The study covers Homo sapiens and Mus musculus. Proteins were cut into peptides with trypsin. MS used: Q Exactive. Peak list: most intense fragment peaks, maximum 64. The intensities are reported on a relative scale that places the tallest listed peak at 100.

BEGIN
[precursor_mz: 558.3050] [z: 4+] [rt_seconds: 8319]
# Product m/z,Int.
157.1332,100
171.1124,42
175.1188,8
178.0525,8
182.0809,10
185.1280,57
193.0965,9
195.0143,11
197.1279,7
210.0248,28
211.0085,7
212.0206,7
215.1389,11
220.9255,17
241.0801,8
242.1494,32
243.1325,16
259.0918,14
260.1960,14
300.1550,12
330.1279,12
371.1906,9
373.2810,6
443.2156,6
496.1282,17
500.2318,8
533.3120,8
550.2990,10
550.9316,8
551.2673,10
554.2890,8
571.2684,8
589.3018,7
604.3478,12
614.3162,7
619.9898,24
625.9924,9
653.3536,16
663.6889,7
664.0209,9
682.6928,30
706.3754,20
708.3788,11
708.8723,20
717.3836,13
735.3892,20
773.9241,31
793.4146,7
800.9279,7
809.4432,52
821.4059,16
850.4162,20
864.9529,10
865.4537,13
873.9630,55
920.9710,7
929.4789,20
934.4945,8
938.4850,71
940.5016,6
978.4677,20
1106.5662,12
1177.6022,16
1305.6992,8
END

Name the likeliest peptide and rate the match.
* LAGLEEALQKAKQDMAC(cam)LLK, probability 99%

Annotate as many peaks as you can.
157.1332: a2, 171.1124: int. GL, 185.1280: b2, 215.1389: int. LE-CO, 241.0801: int. EE-H2O, 242.1494: b3, 243.1325: int. LE, 259.0918: int. EE, 260.1960: y2, 300.1550: int. GLE, 330.1279: int. EEA, 371.1906: int. AGLE, 373.2810: y3, 443.2156: int. LEEA, 533.3120: y4, 589.3018: y10 2+, 604.3478: y5, 625.9924: y16 3+, 653.3536: y11 2+, 663.6889: y17 3+, 664.0209: y17 3+ isotope, 682.6928: y18 3+, 706.3754: y19 3+, 708.3788: y12-H2O 2+, 708.8723: y12-NH3 2+, 717.3836: y12 2+, 735.3892: y6, 773.9241: y13 2+, 800.9279: y14-NH3 2+, 809.4432: y14 2+, 850.4162: y7, 864.9529: y15-H2O 2+, 865.4537: y15-NH3 2+, 873.9630: y15 2+, 938.4850: y16 2+, 978.4677: y8, 1106.5662: y9, 1177.6022: y10, 1305.6992: y11